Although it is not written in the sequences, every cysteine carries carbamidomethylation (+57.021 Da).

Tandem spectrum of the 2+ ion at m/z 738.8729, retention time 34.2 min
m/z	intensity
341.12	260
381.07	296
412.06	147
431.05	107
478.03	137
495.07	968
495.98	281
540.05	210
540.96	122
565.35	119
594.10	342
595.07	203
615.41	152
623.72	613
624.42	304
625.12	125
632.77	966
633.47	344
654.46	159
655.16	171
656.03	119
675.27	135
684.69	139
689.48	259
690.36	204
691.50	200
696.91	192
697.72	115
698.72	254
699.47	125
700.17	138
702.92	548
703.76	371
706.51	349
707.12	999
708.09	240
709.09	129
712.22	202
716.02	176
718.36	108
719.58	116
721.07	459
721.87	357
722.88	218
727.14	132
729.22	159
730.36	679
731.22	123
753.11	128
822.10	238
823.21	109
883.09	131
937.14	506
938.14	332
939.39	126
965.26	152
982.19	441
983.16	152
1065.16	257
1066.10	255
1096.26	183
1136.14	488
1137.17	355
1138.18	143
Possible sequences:
1. VLQAQDDLVNSM[Oxidation]K | 99%
Chemical formula: C61H105N17O23S | Theoretical neutral mass: 1475.7290 Da | Cleavages seen: 9 of 12 | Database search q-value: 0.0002 | Precursor neutral mass: 1475.731 Da
Interpreted peaks:
b3	341.12
y3	381.07
b4	412.06
y4-NH3	478.03
y4	495.07
y4 13C	495.98
b5	540.05
y5	594.10
y11²⁺	632.77
b6	655.16
y6	707.12
y6 13C	708.09
b7-NH3	753.11
y7	822.10
y7 13C	823.21
b8	883.09
y8	937.14
y8 13C	938.14
b9-NH3	965.26
b9	982.19
b9 13C	983.16
y9	1065.16
b10	1096.26
y10	1136.14
y10 13C	1137.17

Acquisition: The enzyme used for digestion was trypsin. The method of fragmentation was CID. Fragments were measured at unit resolution, so match them within 0.5 m/z.